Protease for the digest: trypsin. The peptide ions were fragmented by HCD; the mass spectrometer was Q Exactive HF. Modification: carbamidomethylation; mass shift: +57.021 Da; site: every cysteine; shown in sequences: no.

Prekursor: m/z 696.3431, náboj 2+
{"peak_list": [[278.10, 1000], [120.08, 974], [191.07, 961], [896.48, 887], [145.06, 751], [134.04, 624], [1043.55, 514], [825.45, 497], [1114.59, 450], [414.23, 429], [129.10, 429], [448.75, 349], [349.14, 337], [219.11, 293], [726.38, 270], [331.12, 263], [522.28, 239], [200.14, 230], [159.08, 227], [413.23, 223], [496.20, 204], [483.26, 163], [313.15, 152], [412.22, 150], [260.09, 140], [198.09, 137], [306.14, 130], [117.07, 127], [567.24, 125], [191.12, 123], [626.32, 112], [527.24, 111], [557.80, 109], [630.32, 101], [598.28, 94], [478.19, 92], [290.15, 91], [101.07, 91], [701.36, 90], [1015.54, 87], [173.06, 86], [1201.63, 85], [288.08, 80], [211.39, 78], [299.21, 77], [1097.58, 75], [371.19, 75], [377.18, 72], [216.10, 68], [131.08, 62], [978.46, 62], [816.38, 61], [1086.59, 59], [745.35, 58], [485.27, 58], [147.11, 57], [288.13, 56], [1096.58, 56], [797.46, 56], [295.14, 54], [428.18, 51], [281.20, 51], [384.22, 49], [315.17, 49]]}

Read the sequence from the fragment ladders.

Since the precursor at m/z 696.3431 has charge 2+, its neutral mass is 1390.672 Da.

y ions, from the C-terminus, starting at water plus a proton (19.018):
y1 134.04: +115.02 = D
y2 191.07: +57.03 = G
y3 278.10: +87.03 = S
y4 349.14: +71.04 = A
y5 496.20: +147.06 = F
y6 567.24: +71.04 = A
y? 978.46: +411.22 = unidentified residues
MH+ - last y ion: 413.22 = unidentified residues

b ladder, read from the N-terminal end, beginning with a proton (1.007):
b2 200.14: +199.13 = possibly A + K (order not shown)
b3 299.21: +99.07 = V
b4 414.23: +115.02 = D
b? 726.38: +312.15 = unidentified residues
b? 825.45: +99.07 = V
b? 896.48: +71.03 = A
b? 1043.55: +147.07 = F
b? 1114.59: +71.04 = A
b? 1201.63: +87.04 = S
End of the b ladder to MH+ - H2O: 172.04 = possibly D + G (order not shown)

So far the sequence reads [gap 199.13]VD[gap 312.15]VAFASGD, with masses in place of the unread parts.

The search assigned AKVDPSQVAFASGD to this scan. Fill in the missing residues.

The gap of 199.13 is AK, calculated 199.132.
The gap of 312.15 is PSQ, calculated 312.143.
Peptide mass: 1390.673 Da (calculated).

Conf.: very high
Fragment matches: {"y3": 278.10, "imm. F": 120.08, "y2": 191.07, "b9": 896.48, "internal SG": 145.06, "y1": 134.04, "b10": 1043.55, "b8": 825.45, "b11": 1114.59, "b4": 414.23, "b9(2+)": 448.75, "y4": 349.14, "internal AF": 219.11, "b7": 726.38, "y4-18": 331.12, "b10(2+)": 522.28, "b2": 200.14, "internal AS": 159.08, "b8(2+)": 413.23, "y5": 496.20, "internal PSQVA": 483.26, "internal PSQ": 313.15, "internal PSQV": 412.22, "y3-18": 260.09, "internal SQ-18": 198.09, "internal FAS": 306.14, "internal SG-28": 117.07, "y6": 567.24, "internal AF-28": 191.12, "b11(2+)": 557.80, "internal PSQVAF": 630.32, "y5-18": 478.19, "internal AFA": 290.15, "imm. Q": 101.07, "y2-18": 173.06, "b12": 1201.63, "b3": 299.21, "b11-18 M+1": 1097.58, "internal AFAS": 377.18, "internal SQ": 216.10, "internal AS-28": 131.08, "y10": 978.46, "a11": 1086.59, "internal FAS-18": 288.13, "b11-18": 1096.58, "internal PSQ-18": 295.14, "internal DPSQ": 428.18, "b3-18": 281.20, "internal SQV": 315.17}